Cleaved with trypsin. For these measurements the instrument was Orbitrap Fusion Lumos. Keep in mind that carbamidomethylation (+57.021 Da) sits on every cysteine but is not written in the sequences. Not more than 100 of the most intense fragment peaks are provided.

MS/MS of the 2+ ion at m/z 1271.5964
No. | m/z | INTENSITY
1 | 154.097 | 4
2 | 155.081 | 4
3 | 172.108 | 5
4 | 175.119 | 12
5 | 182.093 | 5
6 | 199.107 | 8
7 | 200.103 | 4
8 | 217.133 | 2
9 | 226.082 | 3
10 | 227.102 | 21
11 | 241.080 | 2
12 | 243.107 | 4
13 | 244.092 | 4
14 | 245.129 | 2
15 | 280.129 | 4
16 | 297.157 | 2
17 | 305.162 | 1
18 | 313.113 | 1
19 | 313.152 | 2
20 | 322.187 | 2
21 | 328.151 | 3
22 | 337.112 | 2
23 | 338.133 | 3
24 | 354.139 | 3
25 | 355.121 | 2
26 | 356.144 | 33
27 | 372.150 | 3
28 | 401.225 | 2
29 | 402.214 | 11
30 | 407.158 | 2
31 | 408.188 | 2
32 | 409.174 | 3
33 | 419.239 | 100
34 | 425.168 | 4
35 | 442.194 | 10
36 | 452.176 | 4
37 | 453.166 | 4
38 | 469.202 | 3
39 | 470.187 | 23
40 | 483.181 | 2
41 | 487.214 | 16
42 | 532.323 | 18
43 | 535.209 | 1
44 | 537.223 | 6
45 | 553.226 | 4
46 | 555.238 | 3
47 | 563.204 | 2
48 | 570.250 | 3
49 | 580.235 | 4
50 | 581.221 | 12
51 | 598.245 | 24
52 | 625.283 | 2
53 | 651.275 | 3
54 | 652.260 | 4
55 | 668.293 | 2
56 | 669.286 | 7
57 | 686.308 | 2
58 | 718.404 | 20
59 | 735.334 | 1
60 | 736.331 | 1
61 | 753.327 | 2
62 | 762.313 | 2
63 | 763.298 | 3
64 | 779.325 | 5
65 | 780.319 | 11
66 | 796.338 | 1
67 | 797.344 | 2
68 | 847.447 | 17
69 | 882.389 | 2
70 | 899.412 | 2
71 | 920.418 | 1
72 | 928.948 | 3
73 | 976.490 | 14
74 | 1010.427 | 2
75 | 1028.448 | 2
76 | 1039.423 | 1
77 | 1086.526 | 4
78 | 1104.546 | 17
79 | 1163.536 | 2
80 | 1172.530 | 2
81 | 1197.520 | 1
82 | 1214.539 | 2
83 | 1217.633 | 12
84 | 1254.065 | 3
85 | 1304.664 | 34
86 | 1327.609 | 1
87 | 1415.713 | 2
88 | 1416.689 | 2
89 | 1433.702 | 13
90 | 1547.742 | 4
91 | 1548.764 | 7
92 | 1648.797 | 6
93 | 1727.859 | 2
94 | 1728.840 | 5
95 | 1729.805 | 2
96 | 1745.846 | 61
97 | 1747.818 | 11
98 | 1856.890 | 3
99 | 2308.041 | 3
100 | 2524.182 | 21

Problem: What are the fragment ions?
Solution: 419.239 is y3, 1745.846 is y14, 1304.664 is y10, 356.144 is internal-PEE, 598.245 is internal-PEENQ, 470.187 is internal-PEEN, 227.102 is internal-PE, 718.404 is y5, 532.323 is y4, 847.447 is y6, 1104.546 is y8, 976.490 is y7, 1433.702 is y11, 1217.633 is y9, 175.119 is y1, 402.214 is y3-NH3, 780.319 is b7-NH3, 442.194 is internal-PTNE, 199.107 is internal-PT, 669.286 is b6, 1648.797 is y13, 182.093 is b2-H2O, 779.325 is b7-H2O, 172.108 is a2, 243.107 is internal-NQ, 200.103 is b2, 280.129 is b3-NH3, 1547.742 is y12, 1086.526 is y8-H2O, 244.092 is internal-EN, 652.260 is b6-NH3, 409.174 is b4-NH3, 928.948 is y15-NH3 2+, 1856.890 is y15-NH3, 226.082 is internal-EN-H2O, 651.275 is b6-H2O, 372.150 is internal-ENQ, 555.238 is b5, 354.139 is internal-ENQ-H2O, 338.133 is internal-PEE-H2O, 469.202 is internal-ENQP, 297.157 is b3, 797.344 is b7, 408.188 is b4-H2O, 313.152 is internal-PTN, 217.133 is internal-PF-CO, 245.129 is internal-PF, 1163.536 is y19-NH3 2+, 1416.689 is y11-NH3, 322.187 is y2, 305.162 is y2-NH3

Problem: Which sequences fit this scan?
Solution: QAPEENQPTNESLQEEWIPFR
How sure: 0.99

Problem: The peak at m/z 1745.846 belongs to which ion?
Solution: Ion y14 is the peak at m/z 1745.846: the last 14 residues (PTNESLQEEWIPFR), charge 1+.